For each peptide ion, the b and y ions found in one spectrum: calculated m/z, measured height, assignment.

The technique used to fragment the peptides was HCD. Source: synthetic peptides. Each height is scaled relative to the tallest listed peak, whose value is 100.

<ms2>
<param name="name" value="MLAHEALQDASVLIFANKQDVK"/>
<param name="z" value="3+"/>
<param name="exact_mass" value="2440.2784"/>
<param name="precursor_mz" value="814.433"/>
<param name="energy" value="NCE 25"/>
<peakList>
<p mz="147.113" h="25" annotation="y1+"/>
<p mz="245.132" h="11" annotation="b2+"/>
<p mz="246.181" h="69" annotation="y2+"/>
<p mz="316.169" h="6" annotation="b3+"/>
<p mz="361.208" h="5" annotation="y3+"/>
<p mz="453.228" h="17" annotation="b4+"/>
<p mz="475.259" h="16" annotation="y8++"/>
<p mz="489.267" h="8" annotation="y4+"/>
<p mz="505.242" h="16" annotation="b9++"/>
<p mz="531.801" h="16" annotation="y9++"/>
<p mz="540.761" h="11" annotation="b10++"/>
<p mz="582.270" h="24" annotation="b5+"/>
<p mz="584.277" h="24" annotation="b11++"/>
<p mz="588.343" h="17" annotation="y10++"/>
<p mz="617.362" h="6" annotation="y5+"/>
<p mz="633.811" h="16" annotation="b12++"/>
<p mz="637.877" h="6" annotation="y11++"/>
<p mz="653.308" h="17" annotation="b6+"/>
<p mz="690.353" h="28" annotation="b13++"/>
<p mz="716.912" h="8" annotation="y13++"/>
<p mz="731.405" h="21" annotation="y6+"/>
<p mz="746.895" h="9" annotation="b14++"/>
<p mz="766.392" h="14" annotation="b7+"/>
<p mz="774.425" h="11" annotation="y14++"/>
<p mz="802.442" h="43" annotation="y7+"/>
<p mz="820.429" h="5" annotation="b15++"/>
<p mz="838.454" h="18" annotation="y15++"/>
<p mz="894.450" h="9" annotation="b8+"/>
<p mz="894.996" h="18" annotation="y16++"/>
<p mz="930.515" h="51" annotation="y17++"/>
<p mz="949.510" h="85" annotation="y8+"/>
<p mz="977.017" h="5" annotation="b18++"/>
<p mz="995.036" h="52" annotation="y18++"/>
<p mz="1009.477" h="10" annotation="b9+"/>
<p mz="1041.046" h="6" annotation="b19++"/>
<p mz="1062.594" h="51" annotation="y9+"/>
<p mz="1063.566" h="29" annotation="y19++"/>
<p mz="1080.514" h="7" annotation="b10+"/>
<p mz="1098.560" h="88" annotation="b20++"/>
<p mz="1099.084" h="100" annotation="y20++"/>
<p mz="1148.094" h="14" annotation="b21++"/>
<p mz="1167.546" h="22" annotation="b11+"/>
<p mz="1175.678" h="36" annotation="y10+"/>
<p mz="1266.615" h="11" annotation="b12+"/>
<p mz="1274.747" h="5" annotation="y11+"/>
<p mz="1361.779" h="6" annotation="y12+"/>
<p mz="1379.699" h="17" annotation="b13+"/>
<p mz="1492.783" h="8" annotation="b14+"/>
</peakList>
</ms2>

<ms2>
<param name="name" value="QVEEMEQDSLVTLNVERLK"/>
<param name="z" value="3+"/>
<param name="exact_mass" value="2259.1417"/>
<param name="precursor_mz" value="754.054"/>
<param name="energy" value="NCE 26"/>
<peakList>
<p mz="147.113" h="3" annotation="y1+"/>
<p mz="228.134" h="21" annotation="b2+"/>
<p mz="357.177" h="6" annotation="b3+"/>
<p mz="416.298" h="3" annotation="y3+"/>
<p mz="486.795" h="8" annotation="y8++"/>
<p mz="536.330" h="3" annotation="y9++"/>
<p mz="545.341" h="2" annotation="y4+"/>
<p mz="636.388" h="10" annotation="y11++"/>
<p mz="693.901" h="21" annotation="y12++"/>
<p mz="757.930" h="44" annotation="y13++"/>
<p mz="822.452" h="85" annotation="y14++"/>
<p mz="887.972" h="81" annotation="y15++"/>
<p mz="952.493" h="47" annotation="y16++"/>
<p mz="972.584" h="21" annotation="y8+"/>
<p mz="1017.015" h="100" annotation="y17++"/>
<p mz="1066.549" h="8" annotation="y18++"/>
<p mz="1071.652" h="8" annotation="y9+"/>
</peakList>
</ms2>

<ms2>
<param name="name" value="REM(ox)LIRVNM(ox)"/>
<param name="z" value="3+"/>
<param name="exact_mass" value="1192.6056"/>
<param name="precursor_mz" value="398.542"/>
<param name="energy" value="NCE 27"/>
<peakList>
<p mz="166.053" h="45" annotation="y1+"/>
<p mz="217.097" h="31" annotation="b3++"/>
<p mz="280.096" h="5" annotation="y2+"/>
<p mz="286.151" h="25" annotation="b2+"/>
<p mz="408.231" h="48" annotation="b6++"/>
<p mz="433.186" h="61" annotation="b3+"/>
<p mz="457.766" h="16" annotation="b7++"/>
<p mz="514.787" h="100" annotation="b8++"/>
<p mz="519.260" h="5" annotation="y8++"/>
<p mz="535.266" h="23" annotation="y4+"/>
<p mz="546.270" h="38" annotation="b4+"/>
<p mz="648.350" h="17" annotation="y5+"/>
<p mz="761.434" h="4" annotation="y6+"/>
</peakList>
</ms2>

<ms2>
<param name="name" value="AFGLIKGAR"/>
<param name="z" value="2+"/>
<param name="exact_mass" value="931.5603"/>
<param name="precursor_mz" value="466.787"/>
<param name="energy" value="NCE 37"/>
<peakList>
<p mz="175.119" h="21" annotation="y1+"/>
<p mz="216.140" h="3" annotation="y4++"/>
<p mz="219.113" h="33" annotation="b2+"/>
<p mz="246.156" h="2" annotation="y2+"/>
<p mz="272.682" h="8" annotation="y5++"/>
<p mz="276.134" h="55" annotation="b3+"/>
<p mz="303.178" h="39" annotation="y3+"/>
<p mz="329.224" h="7" annotation="y6++"/>
<p mz="357.735" h="30" annotation="y7++"/>
<p mz="389.218" h="4" annotation="b4+"/>
<p mz="431.272" h="100" annotation="y4+"/>
<p mz="544.357" h="70" annotation="y5+"/>
<p mz="657.441" h="14" annotation="y6+"/>
<p mz="714.462" h="94" annotation="y7+"/>
<p mz="861.531" h="6" annotation="y8+"/>
</peakList>
</ms2>

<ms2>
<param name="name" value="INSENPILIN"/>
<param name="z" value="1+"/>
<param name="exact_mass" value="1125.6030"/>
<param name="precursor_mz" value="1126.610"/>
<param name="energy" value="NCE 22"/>
<peakList>
<p mz="558.252" h="6" annotation="b5+"/>
<p mz="569.366" h="32" annotation="y5+"/>
<p mz="655.305" h="6" annotation="b6+"/>
<p mz="683.409" h="5" annotation="y6+"/>
<p mz="768.389" h="25" annotation="b7+"/>
<p mz="881.473" h="54" annotation="b8+"/>
<p mz="899.483" h="3" annotation="y8+"/>
<p mz="994.557" h="100" annotation="b9+"/>
</peakList>
</ms2>

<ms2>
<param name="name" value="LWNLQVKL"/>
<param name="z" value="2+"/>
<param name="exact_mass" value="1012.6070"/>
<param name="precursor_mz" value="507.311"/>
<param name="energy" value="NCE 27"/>
<peakList>
<p mz="132.102" h="12" annotation="y1+"/>
<p mz="260.197" h="16" annotation="y2+"/>
<p mz="300.171" h="38" annotation="b2+"/>
<p mz="359.265" h="8" annotation="y3+"/>
<p mz="414.214" h="13" annotation="b3+"/>
<p mz="441.763" h="3" annotation="b7++"/>
<p mz="450.769" h="7" annotation="y7++"/>
<p mz="487.324" h="8" annotation="y4+"/>
<p mz="527.298" h="3" annotation="b4+"/>
<p mz="600.408" h="14" annotation="y5+"/>
<p mz="655.356" h="4" annotation="b5+"/>
<p mz="714.451" h="100" annotation="y6+"/>
<p mz="754.425" h="7" annotation="b6+"/>
<p mz="882.520" h="5" annotation="b7+"/>
<p mz="900.530" h="32" annotation="y7+"/>
</peakList>
</ms2>

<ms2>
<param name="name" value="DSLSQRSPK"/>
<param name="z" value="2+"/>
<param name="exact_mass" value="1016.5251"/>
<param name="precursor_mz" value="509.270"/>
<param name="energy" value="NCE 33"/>
<peakList>
<p mz="147.113" h="14" annotation="y1+"/>
<p mz="203.066" h="21" annotation="b2+"/>
<p mz="244.166" h="20" annotation="y2+"/>
<p mz="316.150" h="2" annotation="b3+"/>
<p mz="331.198" h="6" annotation="y3+"/>
<p mz="351.698" h="15" annotation="y6++"/>
<p mz="403.182" h="3" annotation="b4+"/>
<p mz="408.240" h="32" annotation="y7++"/>
<p mz="451.756" h="43" annotation="y8++"/>
<p mz="487.299" h="12" annotation="y4+"/>
<p mz="615.357" h="23" annotation="y5+"/>
<p mz="687.342" h="9" annotation="b6+"/>
<p mz="702.389" h="100" annotation="y6+"/>
<p mz="774.374" h="17" annotation="b7+"/>
<p mz="815.473" h="21" annotation="y7+"/>
</peakList>
</ms2>

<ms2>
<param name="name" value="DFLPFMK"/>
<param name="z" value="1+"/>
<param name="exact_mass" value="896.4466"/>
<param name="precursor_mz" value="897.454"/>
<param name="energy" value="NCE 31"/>
<peakList>
<p mz="263.103" h="6" annotation="b2+"/>
<p mz="278.153" h="10" annotation="y2+"/>
<p mz="425.222" h="3" annotation="y3+"/>
<p mz="473.239" h="3" annotation="b4+"/>
<p mz="522.274" h="100" annotation="y4+"/>
<p mz="620.308" h="7" annotation="b5+"/>
<p mz="635.359" h="11" annotation="y5+"/>
<p mz="751.348" h="8" annotation="b6+"/>
<p mz="782.427" h="13" annotation="y6+"/>
</peakList>
</ms2>

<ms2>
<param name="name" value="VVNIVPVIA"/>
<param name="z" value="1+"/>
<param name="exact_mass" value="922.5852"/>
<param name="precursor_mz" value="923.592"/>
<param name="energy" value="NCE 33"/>
<peakList>
<p mz="199.144" h="10" annotation="b2+"/>
<p mz="203.139" h="13" annotation="y2+"/>
<p mz="302.207" h="2" annotation="y3+"/>
<p mz="313.187" h="100" annotation="b3+"/>
<p mz="399.260" h="36" annotation="y4+"/>
<p mz="426.271" h="80" annotation="b4+"/>
<p mz="498.329" h="5" annotation="y5+"/>
<p mz="525.340" h="10" annotation="b5+"/>
<p mz="622.392" h="5" annotation="b6+"/>
<p mz="721.461" h="1" annotation="b7+"/>
</peakList>
</ms2>

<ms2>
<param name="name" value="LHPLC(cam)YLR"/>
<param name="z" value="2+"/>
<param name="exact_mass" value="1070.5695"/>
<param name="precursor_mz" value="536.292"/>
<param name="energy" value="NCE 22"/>
<peakList>
<p mz="251.150" h="66" annotation="b2+"/>
<p mz="411.221" h="4" annotation="y6++"/>
<p mz="479.750" h="5" annotation="y7++"/>
<p mz="821.434" h="100" annotation="y6+"/>
</peakList>
</ms2>

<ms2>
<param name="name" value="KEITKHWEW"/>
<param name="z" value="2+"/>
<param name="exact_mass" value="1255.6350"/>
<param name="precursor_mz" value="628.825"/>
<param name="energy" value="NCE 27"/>
<peakList>
<p mz="205.097" h="31" annotation="y1+"/>
<p mz="258.145" h="7" annotation="b2+"/>
<p mz="334.140" h="7" annotation="y2+"/>
<p mz="371.229" h="11" annotation="b3+"/>
<p mz="462.259" h="12" annotation="b7++"/>
<p mz="520.219" h="7" annotation="y3+"/>
<p mz="526.780" h="100" annotation="b8++"/>
<p mz="564.777" h="12" annotation="y8++"/>
<p mz="657.278" h="25" annotation="y4+"/>
<p mz="737.430" h="10" annotation="b6+"/>
<p mz="785.373" h="12" annotation="y5+"/>
<p mz="923.510" h="17" annotation="b7+"/>
<p mz="999.505" h="37" annotation="y7+"/>
<p mz="1052.552" h="15" annotation="b8+"/>
<p mz="1128.547" h="33" annotation="y8+"/>
</peakList>
</ms2>

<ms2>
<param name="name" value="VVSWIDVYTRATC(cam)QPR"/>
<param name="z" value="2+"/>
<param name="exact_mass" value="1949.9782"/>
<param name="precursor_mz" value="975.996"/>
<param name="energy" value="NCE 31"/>
<peakList>
<p mz="175.119" h="7" annotation="y1+"/>
<p mz="199.144" h="6" annotation="b2+"/>
<p mz="272.172" h="11" annotation="y2+"/>
<p mz="286.176" h="7" annotation="b3+"/>
<p mz="400.230" h="3" annotation="y3+"/>
<p mz="472.255" h="3" annotation="b4+"/>
<p mz="560.261" h="3" annotation="y4+"/>
<p mz="576.783" h="5" annotation="y9++"/>
<p mz="585.340" h="3" annotation="b5+"/>
<p mz="626.317" h="100" annotation="y10++"/>
<p mz="661.309" h="2" annotation="y5+"/>
<p mz="683.830" h="5" annotation="y11++"/>
<p mz="700.366" h="6" annotation="b6+"/>
<p mz="732.346" h="6" annotation="y6+"/>
<p mz="833.412" h="2" annotation="y13++"/>
<p mz="876.928" h="6" annotation="y14++"/>
<p mz="926.462" h="5" annotation="y15++"/>
<p mz="1219.647" h="3" annotation="b10+"/>
<p mz="1679.821" h="7" annotation="b14+"/>
</peakList>
</ms2>

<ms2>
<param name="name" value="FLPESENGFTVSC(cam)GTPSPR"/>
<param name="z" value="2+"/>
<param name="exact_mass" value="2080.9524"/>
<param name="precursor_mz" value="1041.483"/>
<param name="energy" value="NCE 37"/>
<peakList>
<p mz="175.119" h="15" annotation="y1+"/>
<p mz="261.160" h="7" annotation="b2+"/>
<p mz="272.172" h="20" annotation="y2+"/>
<p mz="456.257" h="58" annotation="y4+"/>
<p mz="557.304" h="7" annotation="y5+"/>
<p mz="614.326" h="19" annotation="y6+"/>
<p mz="774.356" h="24" annotation="y7+"/>
<p mz="861.388" h="100" annotation="y8+"/>
<p mz="911.407" h="8" annotation="y17++"/>
<p mz="960.457" h="44" annotation="y9+"/>
<p mz="1061.504" h="73" annotation="y10+"/>
<p mz="1208.573" h="27" annotation="y11+"/>
<p mz="1265.594" h="51" annotation="y12+"/>
<p mz="1379.637" h="40" annotation="y13+"/>
<p mz="1508.680" h="20" annotation="y14+"/>
<p mz="1595.712" h="37" annotation="y15+"/>
<p mz="1724.754" h="10" annotation="y16+"/>
<p mz="1821.807" h="19" annotation="y17+"/>
</peakList>
</ms2>